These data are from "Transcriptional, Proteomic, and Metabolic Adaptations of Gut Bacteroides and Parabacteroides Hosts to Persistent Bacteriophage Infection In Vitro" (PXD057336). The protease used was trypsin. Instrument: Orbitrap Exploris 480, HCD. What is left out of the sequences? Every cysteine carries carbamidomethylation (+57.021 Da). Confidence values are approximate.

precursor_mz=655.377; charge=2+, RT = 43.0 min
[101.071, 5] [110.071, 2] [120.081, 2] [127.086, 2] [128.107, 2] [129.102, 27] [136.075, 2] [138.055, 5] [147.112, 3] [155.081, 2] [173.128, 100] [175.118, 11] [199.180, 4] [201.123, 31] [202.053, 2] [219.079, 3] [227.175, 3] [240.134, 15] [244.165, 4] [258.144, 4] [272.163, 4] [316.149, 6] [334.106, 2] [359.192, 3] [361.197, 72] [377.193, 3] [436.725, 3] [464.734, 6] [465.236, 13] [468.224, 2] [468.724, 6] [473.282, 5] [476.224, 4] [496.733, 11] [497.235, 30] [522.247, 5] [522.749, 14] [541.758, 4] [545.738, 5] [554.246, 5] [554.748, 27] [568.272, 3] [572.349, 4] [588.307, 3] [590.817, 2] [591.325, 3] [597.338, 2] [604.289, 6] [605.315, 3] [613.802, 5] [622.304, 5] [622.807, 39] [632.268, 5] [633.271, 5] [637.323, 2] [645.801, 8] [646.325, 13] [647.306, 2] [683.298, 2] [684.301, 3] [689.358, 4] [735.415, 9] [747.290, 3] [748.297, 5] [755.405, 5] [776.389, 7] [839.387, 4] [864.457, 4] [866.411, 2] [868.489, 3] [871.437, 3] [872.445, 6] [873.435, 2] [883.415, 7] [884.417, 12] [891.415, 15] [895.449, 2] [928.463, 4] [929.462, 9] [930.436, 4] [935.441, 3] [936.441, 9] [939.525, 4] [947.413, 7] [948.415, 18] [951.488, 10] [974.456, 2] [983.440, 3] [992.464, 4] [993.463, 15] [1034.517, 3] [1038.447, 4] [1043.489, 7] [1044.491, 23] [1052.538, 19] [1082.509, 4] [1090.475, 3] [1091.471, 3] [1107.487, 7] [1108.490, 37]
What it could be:
1. KEIALGTPANAPK - 90%
Formula: C58H100N16O18 | Calculated mass: 1308.7402 Da | Explained intensity: 8% | Bond coverage: 8 of 12 | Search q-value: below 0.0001 | Protein's organism: Bacteroides intestinalis
Interpreted peaks: y1-18 (129.102), y1 (147.112), b2-18 (240.134), y2 (244.165), b2 (258.144), y12^2 (591.325), y6 (597.338), y8 (755.405), y9 (868.489), y10 (939.525)